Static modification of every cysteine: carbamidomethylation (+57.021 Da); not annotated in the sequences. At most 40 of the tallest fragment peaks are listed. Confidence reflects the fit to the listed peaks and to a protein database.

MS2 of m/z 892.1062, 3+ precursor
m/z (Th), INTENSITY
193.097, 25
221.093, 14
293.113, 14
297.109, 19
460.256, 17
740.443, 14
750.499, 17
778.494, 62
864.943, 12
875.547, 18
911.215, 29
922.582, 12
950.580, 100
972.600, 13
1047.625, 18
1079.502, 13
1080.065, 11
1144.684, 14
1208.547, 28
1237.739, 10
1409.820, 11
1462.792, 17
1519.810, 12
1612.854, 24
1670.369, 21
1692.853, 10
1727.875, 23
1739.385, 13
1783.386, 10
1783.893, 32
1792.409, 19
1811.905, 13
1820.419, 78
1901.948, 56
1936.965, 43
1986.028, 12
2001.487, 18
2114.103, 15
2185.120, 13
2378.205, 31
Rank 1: TAGIQRIPLPPPPAPETYEEYGYD (good, 90%)
Modifications: none
Theoretical neutral mass: 2673.2962 Da
Protein's organism: Homo sapiens
Neutral mass: 2673.297 Da
Order taken from the database: T1-I7, P8-L9, P12-A14, P15-G22, Y23-D24
Fragment ions: 297.109 y2, 460.256 PPPPA internal, 740.443 b7, 922.582 a9, 950.580 b9, 1047.625 b10, 1144.684 b11, 1409.820 b14, 2378.205 b22

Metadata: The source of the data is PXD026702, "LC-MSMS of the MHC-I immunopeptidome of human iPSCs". Source organism: Homo sapiens. Proteolytic digestion was not part of the sample preparation. Instrument of acquisition: Q Exactive HF.